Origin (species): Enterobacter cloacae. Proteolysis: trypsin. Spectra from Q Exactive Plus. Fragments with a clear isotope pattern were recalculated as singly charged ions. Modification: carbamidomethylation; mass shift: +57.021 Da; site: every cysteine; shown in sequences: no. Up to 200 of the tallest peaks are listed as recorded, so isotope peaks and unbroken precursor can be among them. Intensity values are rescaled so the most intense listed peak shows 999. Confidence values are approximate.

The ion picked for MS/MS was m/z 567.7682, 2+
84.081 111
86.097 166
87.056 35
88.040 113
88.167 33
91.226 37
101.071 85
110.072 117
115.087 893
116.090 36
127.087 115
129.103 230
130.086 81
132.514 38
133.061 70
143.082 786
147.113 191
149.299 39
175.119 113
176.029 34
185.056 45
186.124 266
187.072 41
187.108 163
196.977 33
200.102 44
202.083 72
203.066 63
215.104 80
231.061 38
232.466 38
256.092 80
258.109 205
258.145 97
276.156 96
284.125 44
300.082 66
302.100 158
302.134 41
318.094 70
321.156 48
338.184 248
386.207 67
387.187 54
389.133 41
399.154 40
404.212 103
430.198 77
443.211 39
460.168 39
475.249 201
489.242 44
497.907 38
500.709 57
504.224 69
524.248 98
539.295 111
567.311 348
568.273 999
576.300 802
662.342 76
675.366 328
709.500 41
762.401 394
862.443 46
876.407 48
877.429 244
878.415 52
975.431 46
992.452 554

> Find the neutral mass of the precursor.
From (m/z − 1.00728) × 2 we get 1133.522 Da.

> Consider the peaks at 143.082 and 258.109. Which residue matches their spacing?
Observed 115.027, residue mass 115.027, matched to aspartate (D).

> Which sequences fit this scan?
AADDSVTAQEK, probability 0.99

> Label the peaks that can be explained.
84.081 = immonium K-NH3, 88.040 = immonium D, 101.071 = immonium Q, 115.087 = a2+, 116.090 = a2+ isotope, 129.103 = y1-H2O+, 130.086 = y1-NH3+, 143.082 = b2+, 147.113 = y1+, 185.056 = internal DS-H2O, 187.072 = internal AD, 187.108 = internal SV, 200.102 = internal AQ, 203.066 = internal DS, 231.061 = internal DD, 258.109 = b3+, 258.145 = y2-H2O+, 276.156 = y2+, 284.125 = internal DSV-H2O, 300.082 = internal DDS-H2O, 302.100 = internal ADD, 302.134 = internal DSV, 318.094 = internal DDS, 338.184 = y6++, 386.207 = y3-H2O+, 387.187 = y3-NH3+, 389.133 = internal ADDS, 404.212 = y3+, 460.168 = b5+, 475.249 = y4+, 576.300 = y5+, 675.366 = y6+, 762.401 = y7+, 877.429 = y8+, 975.431 = y9-NH3+, 992.452 = y9+

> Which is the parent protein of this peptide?
Translation initiation factor IF-2 (infB, A0A7H9K0H0), residues 32 to 42.

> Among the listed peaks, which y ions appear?
y1, y2, y3, y4, y5, y6, y7, y8 and y9.